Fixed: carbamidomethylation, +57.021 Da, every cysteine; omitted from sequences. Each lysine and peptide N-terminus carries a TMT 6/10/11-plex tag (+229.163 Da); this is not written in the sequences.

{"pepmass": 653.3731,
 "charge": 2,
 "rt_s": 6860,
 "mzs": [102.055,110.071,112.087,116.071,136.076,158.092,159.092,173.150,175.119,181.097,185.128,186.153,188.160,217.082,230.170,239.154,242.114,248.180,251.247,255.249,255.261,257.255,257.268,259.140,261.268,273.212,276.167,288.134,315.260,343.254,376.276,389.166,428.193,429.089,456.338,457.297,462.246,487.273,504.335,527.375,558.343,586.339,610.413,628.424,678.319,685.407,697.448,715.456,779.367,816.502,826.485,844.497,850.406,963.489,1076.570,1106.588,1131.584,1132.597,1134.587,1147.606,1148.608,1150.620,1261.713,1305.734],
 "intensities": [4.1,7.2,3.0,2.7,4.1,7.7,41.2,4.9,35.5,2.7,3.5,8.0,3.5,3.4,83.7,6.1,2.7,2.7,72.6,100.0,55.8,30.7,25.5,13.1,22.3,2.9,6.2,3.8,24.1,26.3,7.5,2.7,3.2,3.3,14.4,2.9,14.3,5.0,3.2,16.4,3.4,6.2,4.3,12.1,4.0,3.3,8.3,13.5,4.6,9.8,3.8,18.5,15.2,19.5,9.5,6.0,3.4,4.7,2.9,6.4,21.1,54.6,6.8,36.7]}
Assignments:
102.055 → imm E
112.087 → imm R-NH3
158.092 → y(1)-NH3
159.092 → imm W
175.119 → y(1)
230.170 → cleaved tag
259.140 → y(2)-NH3
276.167 → y(2)
315.260 → a(1)
343.254 → b(1)
389.166 → internal ATSE
456.338 → b(2)
462.246 → y(3)
527.375 → b(3)
610.413 → b(4)-H2O
628.424 → b(4)
678.319 → y(5)
697.448 → b(5)-H2O
715.456 → b(5)
779.367 → y(6)
816.502 → a(6)
826.485 → b(6)-H2O
844.497 → b(6)
850.406 → y(7)
963.489 → y(8)
1305.734 → parent
Proposed peptides: {"LLATSEWTR": "high, 99%"}
PTMs: only the fixed ones
Chemical formula: C56[13C]4H97N14[15N]O17
Monoisotopic mass: 1304.7291 Da
Error: +1.9 ppm
Intensity explained: 46%
Backbone bonds with an ion: 8 of 8
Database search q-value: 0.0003
Source protein: Malonyl-CoA decarboxylase, mitochondrial (A0A3Q2GGW0)
Residues: 389-397
Species: Cyprinodon variegatus
Neutral mass: 1304.732 Da
Stretches of unproven order: none

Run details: Sample: Cyprinodon variegatus. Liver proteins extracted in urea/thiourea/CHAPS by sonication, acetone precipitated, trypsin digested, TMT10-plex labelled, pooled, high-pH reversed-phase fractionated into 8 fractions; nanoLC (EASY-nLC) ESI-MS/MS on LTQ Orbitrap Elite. Peptides were generated by digestion with trypsin. MS used: LTQ Orbitrap Elite.